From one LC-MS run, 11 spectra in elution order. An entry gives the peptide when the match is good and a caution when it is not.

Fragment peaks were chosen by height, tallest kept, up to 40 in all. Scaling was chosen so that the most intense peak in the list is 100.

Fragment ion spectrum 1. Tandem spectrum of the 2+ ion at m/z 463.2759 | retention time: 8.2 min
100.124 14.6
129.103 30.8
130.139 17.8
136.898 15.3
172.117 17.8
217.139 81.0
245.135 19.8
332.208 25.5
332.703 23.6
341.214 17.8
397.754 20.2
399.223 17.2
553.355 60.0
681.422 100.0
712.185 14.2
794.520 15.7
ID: MIQHIRK (70%)
Measured neutral mass: 924.537 Da
Explained peaks: 681.422 y(5), 217.139 a(2), 553.355 y(4), 129.103 y(1)-H2O, 332.703 y(5)-NH3(2+), 397.754 y(6)(2+), 245.135 b(2), 341.214 y(5)(2+), 794.520 y(6)

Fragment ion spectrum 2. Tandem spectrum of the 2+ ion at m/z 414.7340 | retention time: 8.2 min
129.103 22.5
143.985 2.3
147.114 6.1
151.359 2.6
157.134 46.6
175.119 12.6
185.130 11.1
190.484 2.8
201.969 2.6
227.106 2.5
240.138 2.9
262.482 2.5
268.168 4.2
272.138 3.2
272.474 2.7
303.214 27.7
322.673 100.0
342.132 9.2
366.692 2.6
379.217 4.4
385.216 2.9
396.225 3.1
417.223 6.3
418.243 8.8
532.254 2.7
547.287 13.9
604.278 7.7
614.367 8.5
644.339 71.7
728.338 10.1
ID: ALPEDKR (98%)
PTMs: none
Share of listed intensity explained: 76%
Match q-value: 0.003
From protein: Transposase (SAMN02745219_01524, A0A1M6FRJ3)
Measured neutral mass: 827.453 Da
Explained peaks: 322.673 y(5)(2+), 644.339 y(5), 157.134 a(2), 303.214 y(2), 547.287 y(4), 175.119 y(1), 185.130 b(2), 342.132 int PED, 418.243 y(3), 379.217 y(6)(2+), 227.106 int PE

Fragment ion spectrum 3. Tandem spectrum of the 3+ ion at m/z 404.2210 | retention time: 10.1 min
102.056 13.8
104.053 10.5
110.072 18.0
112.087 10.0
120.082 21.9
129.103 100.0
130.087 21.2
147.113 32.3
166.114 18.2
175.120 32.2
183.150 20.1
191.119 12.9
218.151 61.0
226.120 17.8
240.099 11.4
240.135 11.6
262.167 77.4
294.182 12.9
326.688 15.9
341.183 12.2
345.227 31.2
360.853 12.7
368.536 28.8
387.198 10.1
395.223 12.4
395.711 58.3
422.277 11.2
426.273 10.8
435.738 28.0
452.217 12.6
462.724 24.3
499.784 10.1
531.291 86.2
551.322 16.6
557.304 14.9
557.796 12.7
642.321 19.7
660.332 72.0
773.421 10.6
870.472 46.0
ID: PDKPIEGEK[Acetyl]R (99%)
PTMs: acetylation on K9
Share of listed intensity explained: 38%
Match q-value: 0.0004
Measured neutral mass: 1209.641 Da
Explained peaks: 531.291 y(4), 660.332 y(5), 870.472 y(7), 175.120 y(1), 345.227 y(2), 435.738 y(7)(2+), 642.321 y(5)-H2O, 551.322 b(5), 557.304 y(9)(2+), 102.056 imm(E), 341.183 b(3), 773.421 y(6), 499.784 y(8)(2+), 112.087 imm(R-NH3)

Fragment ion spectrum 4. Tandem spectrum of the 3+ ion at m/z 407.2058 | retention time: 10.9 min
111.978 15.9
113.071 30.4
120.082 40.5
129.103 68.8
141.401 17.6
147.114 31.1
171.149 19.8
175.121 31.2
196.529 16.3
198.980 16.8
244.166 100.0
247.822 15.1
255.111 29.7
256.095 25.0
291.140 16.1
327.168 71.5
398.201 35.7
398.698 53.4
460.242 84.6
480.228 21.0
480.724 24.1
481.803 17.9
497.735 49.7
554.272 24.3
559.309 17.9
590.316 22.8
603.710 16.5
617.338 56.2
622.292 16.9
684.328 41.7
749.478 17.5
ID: no confident match
Measured neutral mass: 1218.596 Da

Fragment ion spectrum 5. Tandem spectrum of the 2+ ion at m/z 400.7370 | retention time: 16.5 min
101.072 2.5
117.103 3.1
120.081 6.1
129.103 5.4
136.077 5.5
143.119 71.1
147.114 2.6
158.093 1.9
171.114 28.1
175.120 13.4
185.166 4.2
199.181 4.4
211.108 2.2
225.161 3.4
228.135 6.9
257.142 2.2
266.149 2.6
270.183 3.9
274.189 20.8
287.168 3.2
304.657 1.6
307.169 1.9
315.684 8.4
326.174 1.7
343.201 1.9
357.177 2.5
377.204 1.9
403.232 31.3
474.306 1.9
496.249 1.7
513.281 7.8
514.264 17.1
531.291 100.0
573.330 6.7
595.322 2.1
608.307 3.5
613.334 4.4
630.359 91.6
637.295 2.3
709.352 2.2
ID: GIVQEVR (35%); GLVQEVR (35%)
These differ only by I and L, which have the same mass.
Measured neutral mass: 799.459 Da
Explained peaks for the leading candidate: 531.291 y(4), 630.359 y(5), 143.119 a(2), 403.232 y(3), 171.114 b(2), 274.189 y(2), 514.264 y(4)-NH3, 175.120 y(1), 315.684 y(5)(2+), 513.281 y(4)-H2O, 228.135 int VQ, 613.334 y(5)-NH3, 270.183 b(3), 266.149 y(4)(2+), 101.072 imm(Q), 357.177 int VQE, 257.142 y(4)-H2O(2+), 307.169 y(5)-NH3(2+), 158.093 y(1)-NH3

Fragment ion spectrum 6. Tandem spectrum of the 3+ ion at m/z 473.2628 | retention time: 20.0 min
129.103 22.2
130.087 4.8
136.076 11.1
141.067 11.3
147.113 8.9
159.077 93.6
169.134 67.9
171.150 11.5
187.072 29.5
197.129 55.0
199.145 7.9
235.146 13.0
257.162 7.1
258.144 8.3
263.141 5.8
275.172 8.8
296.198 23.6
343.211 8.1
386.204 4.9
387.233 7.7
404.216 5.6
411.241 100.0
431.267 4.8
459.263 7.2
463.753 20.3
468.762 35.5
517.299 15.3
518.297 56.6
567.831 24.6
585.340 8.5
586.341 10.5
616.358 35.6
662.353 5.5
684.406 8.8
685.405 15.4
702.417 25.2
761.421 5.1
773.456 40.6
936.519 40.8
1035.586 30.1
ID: DAPGIRYRGREK (80%)
Measured neutral mass: 1416.767 Da
Explained peaks: 411.241 y(10)(3+), 159.077 a(2), 616.358 y(10)(2+), 187.072 b(2), 567.831 y(9)(2+), 129.103 y(1)-H2O, 136.076 imm(Y), 147.113 y(1), 258.144 y(2)-H2O, 130.087 y(1)-NH3

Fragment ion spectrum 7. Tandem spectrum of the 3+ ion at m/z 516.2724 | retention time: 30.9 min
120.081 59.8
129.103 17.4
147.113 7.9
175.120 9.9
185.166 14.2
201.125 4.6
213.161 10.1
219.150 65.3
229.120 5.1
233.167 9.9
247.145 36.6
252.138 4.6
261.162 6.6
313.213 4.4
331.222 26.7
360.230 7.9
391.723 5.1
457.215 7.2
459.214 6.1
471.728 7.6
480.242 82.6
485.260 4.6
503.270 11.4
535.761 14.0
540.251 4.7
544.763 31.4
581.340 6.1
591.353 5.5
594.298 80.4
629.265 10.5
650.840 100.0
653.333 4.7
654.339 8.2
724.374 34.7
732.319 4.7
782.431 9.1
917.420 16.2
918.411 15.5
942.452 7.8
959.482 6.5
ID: no peptide assigned
Measured neutral mass: 1545.795 Da

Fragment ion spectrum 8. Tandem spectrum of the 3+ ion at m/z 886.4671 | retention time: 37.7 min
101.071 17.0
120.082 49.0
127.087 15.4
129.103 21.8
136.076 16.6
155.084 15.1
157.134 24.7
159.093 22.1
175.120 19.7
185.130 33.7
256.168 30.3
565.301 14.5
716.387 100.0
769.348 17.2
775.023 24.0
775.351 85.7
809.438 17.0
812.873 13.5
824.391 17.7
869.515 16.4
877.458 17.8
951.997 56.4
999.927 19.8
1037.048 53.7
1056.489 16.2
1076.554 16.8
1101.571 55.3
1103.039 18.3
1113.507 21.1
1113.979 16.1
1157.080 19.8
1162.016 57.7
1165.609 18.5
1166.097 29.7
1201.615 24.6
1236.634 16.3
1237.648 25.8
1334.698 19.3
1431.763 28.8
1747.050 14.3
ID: no reliable match
Measured neutral mass: 2656.379 Da

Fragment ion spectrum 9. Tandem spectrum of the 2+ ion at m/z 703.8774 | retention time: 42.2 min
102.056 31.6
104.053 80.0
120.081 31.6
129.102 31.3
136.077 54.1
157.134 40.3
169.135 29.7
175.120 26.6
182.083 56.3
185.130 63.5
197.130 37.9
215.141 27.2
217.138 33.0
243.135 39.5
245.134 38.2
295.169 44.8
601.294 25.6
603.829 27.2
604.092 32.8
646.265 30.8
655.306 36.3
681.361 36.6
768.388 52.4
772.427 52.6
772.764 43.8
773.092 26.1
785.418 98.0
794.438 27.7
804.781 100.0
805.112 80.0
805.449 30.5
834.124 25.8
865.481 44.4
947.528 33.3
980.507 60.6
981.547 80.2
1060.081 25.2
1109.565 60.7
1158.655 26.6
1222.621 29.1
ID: LALEDALYTLER (90%)
PTMs: none
Share of listed intensity explained: 27%
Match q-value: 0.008
From protein: Transposase (SAMN02745219_01703, A0A1M6GED9)
Measured neutral mass: 1405.740 Da
Explained peaks: 185.130 b(2), 1109.565 y(9), 980.507 y(8), 136.077 imm(Y), 865.481 y(7), 157.134 a(2), 681.361 y(5), 102.056 imm(E), 1222.621 y(10), 794.438 y(6), 175.120 y(1)

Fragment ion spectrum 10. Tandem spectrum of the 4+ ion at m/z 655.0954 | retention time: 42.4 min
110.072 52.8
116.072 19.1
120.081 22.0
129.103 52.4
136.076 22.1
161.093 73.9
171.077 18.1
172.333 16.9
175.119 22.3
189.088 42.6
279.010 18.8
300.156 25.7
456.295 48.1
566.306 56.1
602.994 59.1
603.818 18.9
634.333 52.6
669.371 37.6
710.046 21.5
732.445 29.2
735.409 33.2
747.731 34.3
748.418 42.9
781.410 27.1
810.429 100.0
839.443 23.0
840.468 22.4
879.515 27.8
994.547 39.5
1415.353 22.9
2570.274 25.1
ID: TSSTLIDGRPVDMLHDFYIPALR (99%)
PTMs: none
Share of listed intensity explained: 60%
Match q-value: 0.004
From protein: SNF2 family N-terminal domain-containing protein (SAMN02745219_00717, A0A1M6CQ88)
Measured neutral mass: 2616.352 Da
Explained peaks: 810.429 y(21)(3+), 161.093 a(2), 566.306 y(9)(2+), 110.072 imm(H), 456.295 y(4), 189.088 b(2), 994.547 y(8), 747.731 y(19)(3+), 732.445 y(6), 879.515 y(7), 781.410 y(20)(3+), 839.443 y(22)(3+), 175.119 y(1), 136.076 imm(Y), 120.081 imm(F), 710.046 y(18)(3+), 171.077 b(2)-H2O

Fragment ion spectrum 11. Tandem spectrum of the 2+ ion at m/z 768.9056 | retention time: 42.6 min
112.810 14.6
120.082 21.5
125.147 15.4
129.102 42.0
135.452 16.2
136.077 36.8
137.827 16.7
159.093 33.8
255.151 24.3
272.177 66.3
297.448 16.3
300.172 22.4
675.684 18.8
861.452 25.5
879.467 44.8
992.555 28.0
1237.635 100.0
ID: WLGGMLTNFQTIR (85%)
PTMs: none
Share of listed intensity explained: 63%
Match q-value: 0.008
Measured neutral mass: 1535.797 Da
Explained peaks: 1237.635 y(11), 272.177 a(2), 879.467 y(7), 159.093 imm(W), 992.555 y(8), 861.452 y(7)-H2O, 300.172 b(2), 120.082 imm(F)

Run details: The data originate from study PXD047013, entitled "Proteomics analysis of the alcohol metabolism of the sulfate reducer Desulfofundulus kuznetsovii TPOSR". In terms of species, the sample is from Desulfofundulus sp. TPOSR. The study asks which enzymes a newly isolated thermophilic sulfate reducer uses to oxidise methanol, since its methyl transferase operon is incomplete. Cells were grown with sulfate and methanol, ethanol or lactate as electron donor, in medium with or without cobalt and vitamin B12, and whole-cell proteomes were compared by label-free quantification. Peptides were generated by digestion with trypsin. Precursors were fragmented using HCD; instrument: Orbitrap Exploris 480.